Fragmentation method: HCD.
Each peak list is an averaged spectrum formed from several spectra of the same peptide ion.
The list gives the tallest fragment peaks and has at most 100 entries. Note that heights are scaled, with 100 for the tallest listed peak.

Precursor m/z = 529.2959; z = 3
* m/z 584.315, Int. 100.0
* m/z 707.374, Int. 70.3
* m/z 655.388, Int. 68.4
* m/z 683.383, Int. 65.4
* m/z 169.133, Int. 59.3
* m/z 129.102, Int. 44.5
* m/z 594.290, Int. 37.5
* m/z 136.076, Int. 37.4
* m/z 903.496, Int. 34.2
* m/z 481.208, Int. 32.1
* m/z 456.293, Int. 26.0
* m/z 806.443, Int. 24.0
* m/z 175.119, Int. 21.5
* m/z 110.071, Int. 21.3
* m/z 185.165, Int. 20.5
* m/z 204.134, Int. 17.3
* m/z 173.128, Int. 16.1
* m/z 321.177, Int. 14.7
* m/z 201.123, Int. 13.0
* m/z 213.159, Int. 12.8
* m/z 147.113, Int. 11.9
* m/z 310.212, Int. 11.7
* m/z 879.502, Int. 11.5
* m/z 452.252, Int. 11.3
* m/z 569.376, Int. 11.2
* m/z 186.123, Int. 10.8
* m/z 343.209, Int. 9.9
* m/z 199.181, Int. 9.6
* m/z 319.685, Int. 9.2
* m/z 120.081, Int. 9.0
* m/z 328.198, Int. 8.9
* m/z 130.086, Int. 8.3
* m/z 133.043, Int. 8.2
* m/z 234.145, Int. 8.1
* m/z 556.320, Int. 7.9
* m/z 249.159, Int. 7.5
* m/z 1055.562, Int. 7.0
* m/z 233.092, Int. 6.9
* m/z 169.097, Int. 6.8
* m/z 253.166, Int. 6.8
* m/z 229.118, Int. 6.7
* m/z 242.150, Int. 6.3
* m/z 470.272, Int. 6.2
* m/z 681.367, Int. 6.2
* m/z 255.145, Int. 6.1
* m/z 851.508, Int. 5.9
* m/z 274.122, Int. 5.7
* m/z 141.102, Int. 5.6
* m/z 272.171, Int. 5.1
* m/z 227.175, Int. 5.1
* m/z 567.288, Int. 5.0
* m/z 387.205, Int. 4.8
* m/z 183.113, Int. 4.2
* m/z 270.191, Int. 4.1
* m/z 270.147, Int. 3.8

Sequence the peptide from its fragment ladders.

Since the precursor at m/z 529.2959 has charge 3+, its neutral mass is 1584.866 Da.

y ladder from the C-terminus, baseline water + proton = 19.018:
y1 147.113: +128.095 = K
y2 234.145: +87.032 = S
y3 321.177: +87.032 = S
y? 481.208: +160.031 = possibly C + G
y? 594.290: +113.082 = L/I
y? 707.374: +113.084 = L/I
y? 806.443: +99.069 = V
y? 903.496: +97.053 = P
From the last y ion up to MH+: 682.38 = a gap that this step does not resolve

b ions, from the N-terminus, starting at a proton (1.007):
b2 270.191: +269.184 = possibly L/I + R
b4 470.272: +200.081 = possibly A + E, or C + P
b5 584.315: +114.043 = N
b6 683.383: +99.068 = V
b8 879.502: +196.119 = possibly P + V

Putting the steps together: [269.184 Da][200.081 Da]NVPVLL[160.031 Da]SSK. This is not a full sequence. L = Leu or Ile.

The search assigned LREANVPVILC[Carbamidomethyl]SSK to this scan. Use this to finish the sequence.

269.184: LR, 269.185 by calculation
200.081: EA, 200.080 by calculation
160.031: C[Carbamidomethyl], 160.031 by calculation
Peptide mass: 1584.866 Da (calculated).

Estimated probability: 0.99
Explained peaks: 129.102 [y1-H2O], 130.086 [y1-NH3], 133.043 [imm C(cam)], 147.113 [y1], 185.165 [internal-VI-CO], 199.181 [internal-IL-CO], 213.159 [internal-VI], 227.175 [internal-IL], 234.145 [y2], 253.166 [b2-NH3], 270.191 [b2], 274.122 [internal-LC[Carbamidomethyl]], 310.212 [internal-PVI], 321.177 [y3], 387.205 [internal-ILC[Carbamidomethyl]], 452.252 [y8^2], 470.272 [b4], 481.208 [y4], 556.320 [a5], 567.288 [b5-NH3], 584.315 [b5], 594.290 [y5], 655.388 [a6], 683.383 [b6], 707.374 [y6], 806.443 [y7], 851.508 [a8], 879.502 [b8], 903.496 [y8]